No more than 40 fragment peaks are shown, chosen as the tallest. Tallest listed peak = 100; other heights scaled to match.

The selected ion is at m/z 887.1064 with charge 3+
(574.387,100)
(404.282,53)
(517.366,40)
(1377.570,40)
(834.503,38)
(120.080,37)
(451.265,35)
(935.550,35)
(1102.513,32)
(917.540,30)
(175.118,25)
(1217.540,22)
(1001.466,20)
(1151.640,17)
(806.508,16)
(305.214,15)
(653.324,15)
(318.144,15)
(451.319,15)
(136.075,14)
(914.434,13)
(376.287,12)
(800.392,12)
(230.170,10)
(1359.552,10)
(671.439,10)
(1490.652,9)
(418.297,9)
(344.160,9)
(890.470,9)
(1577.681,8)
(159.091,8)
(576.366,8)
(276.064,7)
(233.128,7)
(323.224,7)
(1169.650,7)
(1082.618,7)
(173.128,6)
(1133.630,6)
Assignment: [TMTpro]-VLGPYTFSIC[Carbamidomethyl]DTSNFSDYIR - 99%
Modifications: a TMTpro tag on the N-terminus and carbamidomethylation on C10
Calculated mass: 2658.2960 Da
Error: +0.5 ppm
Backbone bonds with an ion: 17 of 19
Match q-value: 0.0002
Source protein: Ubiquitin-like modifier-activating enzyme 1 (Uba1, Q02053)
Taxon: Mus musculus
Observed mass: 2658.297 Da
Order not fixed by the main ion series: S16-D17, Y18-I19
Ions assigned: 120.080 imm F, 136.075 imm Y, 175.118 y1, 276.064 int. C[Carbamidomethyl]D, 305.214 intact tag, 318.144 int. GPY, 376.287 a1, 404.282 b1, 451.265 y3, 517.366 b2, 574.387 b3, 653.324 y5, 671.439 b4, 800.392 y6, 806.508 a5, 834.503 b5, 914.434 y7, 917.540 b6-H2O, 935.550 b6, 1001.466 y8, 1082.618 b7, 1102.513 y9, 1151.640 b8-H2O, 1169.650 b8, 1217.540 y10, 1359.552 y11-H2O, 1377.570 y11, 1490.652 y12, 1577.681 y13

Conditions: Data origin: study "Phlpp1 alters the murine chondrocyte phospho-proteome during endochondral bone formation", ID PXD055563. Species: Mus musculus. Sample conditions: material: chondrocytes; extract: total protein (unenriched); fraction: 03. The peptides result from digestion with trypsin. The instrument in this experiment was Orbitrap Fusion Lumos.